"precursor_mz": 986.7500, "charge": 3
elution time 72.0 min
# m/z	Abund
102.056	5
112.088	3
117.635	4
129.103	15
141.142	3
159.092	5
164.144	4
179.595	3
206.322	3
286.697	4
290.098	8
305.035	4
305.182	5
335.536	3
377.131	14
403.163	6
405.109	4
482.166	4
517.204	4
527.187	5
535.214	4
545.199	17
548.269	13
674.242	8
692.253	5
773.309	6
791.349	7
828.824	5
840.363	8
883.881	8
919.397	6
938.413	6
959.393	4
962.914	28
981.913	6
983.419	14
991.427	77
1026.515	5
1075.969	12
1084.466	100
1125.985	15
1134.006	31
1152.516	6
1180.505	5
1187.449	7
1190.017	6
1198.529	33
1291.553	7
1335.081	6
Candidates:
* SSDSWEVWGSASTNRNSNSDGGEGGEGTK, probability 0.90
PTMs: none
Molecular formula: C118H176N38O52
Monoisotopic mass: 2957.2296 Da
Mass error: -0.5 ppm
Source protein: ADP-ribosylation factor GTPase-activating protein 1 (ARFGAP1, Q8N6T3)
Measured neutral mass: 2957.228 Da
Annotated peaks: y3 305.182; y6 548.269; y9 791.349; y17²⁺ 840.363; y18²⁺ 883.881; y19²⁺ 919.397; y20²⁺ 962.914; y21²⁺ 991.427; y23²⁺ 1134.006; y24²⁺ 1198.529; y25²⁺ 1291.553; y26²⁺ 1335.081; b3 290.098; b4 377.131; b6 692.253; b18²⁺ 983.419; b20²⁺ 1084.466; y1-H2O 129.103; y22-NH3²⁺ 1075.969; y24-NH3²⁺ 1190.017; b5-H2O 545.199; b6-H2O 674.242; b7-H2O 773.309; b8-H2O 959.393; int(SWE) 403.163; immonium E 102.056; immonium R-NH3 112.088; immonium W 159.092

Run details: The analysed material came from Homo sapiens. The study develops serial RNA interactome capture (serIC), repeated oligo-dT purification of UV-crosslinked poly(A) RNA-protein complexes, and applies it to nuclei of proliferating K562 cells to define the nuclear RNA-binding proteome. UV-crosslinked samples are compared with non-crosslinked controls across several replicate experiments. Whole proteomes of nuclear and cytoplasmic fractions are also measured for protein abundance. The sample: strain: K562; material: cytoplasmic fraction; extract: total protein; method: nanoLC-MS/MS Q Exactive Plus, data-dependent. Protein cleavage by trypsin. Ions fragmented via HCD.